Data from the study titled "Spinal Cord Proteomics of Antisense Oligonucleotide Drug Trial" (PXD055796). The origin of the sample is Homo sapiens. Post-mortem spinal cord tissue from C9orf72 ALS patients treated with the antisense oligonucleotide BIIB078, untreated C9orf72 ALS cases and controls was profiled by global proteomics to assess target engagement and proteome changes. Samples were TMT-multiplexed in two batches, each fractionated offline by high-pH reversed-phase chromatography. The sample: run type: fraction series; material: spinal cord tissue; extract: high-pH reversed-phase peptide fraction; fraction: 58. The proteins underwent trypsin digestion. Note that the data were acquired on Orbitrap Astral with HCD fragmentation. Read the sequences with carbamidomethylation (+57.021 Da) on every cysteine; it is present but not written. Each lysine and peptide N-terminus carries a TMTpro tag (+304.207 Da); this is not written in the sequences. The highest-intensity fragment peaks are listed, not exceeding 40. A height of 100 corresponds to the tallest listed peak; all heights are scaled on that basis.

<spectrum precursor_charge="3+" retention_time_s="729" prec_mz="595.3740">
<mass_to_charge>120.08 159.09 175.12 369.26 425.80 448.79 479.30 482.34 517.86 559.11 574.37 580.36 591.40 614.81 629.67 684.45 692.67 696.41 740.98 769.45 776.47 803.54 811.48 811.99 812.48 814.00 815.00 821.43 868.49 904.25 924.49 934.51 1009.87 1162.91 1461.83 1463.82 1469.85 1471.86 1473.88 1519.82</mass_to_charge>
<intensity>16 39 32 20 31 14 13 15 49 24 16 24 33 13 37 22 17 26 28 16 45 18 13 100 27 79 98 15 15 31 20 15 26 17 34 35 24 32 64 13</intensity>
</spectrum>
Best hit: KLIAFWLER, 0.99
Modifications: only the fixed ones
Formula: C74[13C]14H140N16[15N]4O18
Calculated monoisotopic mass: 1783.1006 Da
Share of listed intensity explained: 26%
Cleavages seen: 8 of 8
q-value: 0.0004
Taxon: Homo sapiens
Fragment assignments:
b4^2+: 517.86
immonium W: 159.09
b5^2+: 591.40
y1: 175.12
b2^2+: 425.80
b7^2+: 740.98
b6^2+: 684.45
b1^2+: 369.26
immonium F: 120.08
y7: 934.51
y6: 821.43
b3^2+: 482.34